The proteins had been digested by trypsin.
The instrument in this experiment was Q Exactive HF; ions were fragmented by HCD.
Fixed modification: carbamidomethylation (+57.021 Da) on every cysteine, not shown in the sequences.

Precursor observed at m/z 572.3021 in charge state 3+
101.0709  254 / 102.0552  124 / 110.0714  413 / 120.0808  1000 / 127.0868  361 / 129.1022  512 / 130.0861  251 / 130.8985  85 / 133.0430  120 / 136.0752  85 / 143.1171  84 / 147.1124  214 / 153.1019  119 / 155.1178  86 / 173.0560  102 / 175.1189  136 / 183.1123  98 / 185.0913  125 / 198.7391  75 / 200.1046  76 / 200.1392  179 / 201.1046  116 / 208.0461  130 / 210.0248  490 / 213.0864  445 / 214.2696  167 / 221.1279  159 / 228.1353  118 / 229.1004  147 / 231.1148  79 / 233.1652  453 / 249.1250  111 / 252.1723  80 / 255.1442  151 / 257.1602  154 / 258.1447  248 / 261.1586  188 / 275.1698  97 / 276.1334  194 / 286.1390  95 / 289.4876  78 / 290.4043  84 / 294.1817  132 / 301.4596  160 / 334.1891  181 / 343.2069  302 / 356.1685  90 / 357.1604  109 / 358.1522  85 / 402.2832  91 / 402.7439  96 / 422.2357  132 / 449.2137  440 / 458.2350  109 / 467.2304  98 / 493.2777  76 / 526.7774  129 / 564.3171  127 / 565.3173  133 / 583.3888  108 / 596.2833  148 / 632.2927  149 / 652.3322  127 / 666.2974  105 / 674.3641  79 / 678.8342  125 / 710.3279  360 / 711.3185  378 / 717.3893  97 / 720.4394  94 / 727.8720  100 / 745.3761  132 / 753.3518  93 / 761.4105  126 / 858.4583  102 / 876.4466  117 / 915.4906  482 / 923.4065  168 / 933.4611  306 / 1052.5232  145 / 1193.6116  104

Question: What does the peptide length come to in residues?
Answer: It has 16 residues.

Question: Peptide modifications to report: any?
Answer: Negative.

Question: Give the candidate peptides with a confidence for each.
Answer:
- IFVMATHGLLSSDAPR	99%

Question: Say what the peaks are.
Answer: 175.1189 (y1); 343.2069 (y3); 458.2350 (y4); 632.2927 (y6); 745.3761 (y7); 858.4583 (y8); 915.4906 (y9); 526.7774 (y10^2); 727.8720 (y14^2); 261.1586 (b2); 255.1442 (y2-17); 233.1652 (a2); 110.0714 (imm(H)); 120.0808 (imm(F))

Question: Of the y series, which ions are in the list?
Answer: y1, y3, y4, y6, y7, y8, y9, y10 and y14.